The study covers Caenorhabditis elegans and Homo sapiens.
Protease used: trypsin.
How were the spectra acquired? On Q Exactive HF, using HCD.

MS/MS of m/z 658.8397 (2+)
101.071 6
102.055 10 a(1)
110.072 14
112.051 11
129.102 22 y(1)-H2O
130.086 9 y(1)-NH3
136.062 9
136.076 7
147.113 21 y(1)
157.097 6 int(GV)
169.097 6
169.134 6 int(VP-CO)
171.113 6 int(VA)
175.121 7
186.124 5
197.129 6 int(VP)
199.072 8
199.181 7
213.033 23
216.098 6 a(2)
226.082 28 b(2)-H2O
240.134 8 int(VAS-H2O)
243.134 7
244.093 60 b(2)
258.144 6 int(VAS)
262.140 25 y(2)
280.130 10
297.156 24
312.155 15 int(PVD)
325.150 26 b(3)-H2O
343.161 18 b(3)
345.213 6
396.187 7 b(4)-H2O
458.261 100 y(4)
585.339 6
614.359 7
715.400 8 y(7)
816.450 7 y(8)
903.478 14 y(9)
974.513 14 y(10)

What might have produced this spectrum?
ENVASTTGVPVDK, very high

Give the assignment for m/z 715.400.
m/z 715.400 = y(7); the last 7 residues (TGVPVDK), charge 1+.

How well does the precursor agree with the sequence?
The calculated m/z equals 658.8383; accordingly, the error equals +2.2 ppm.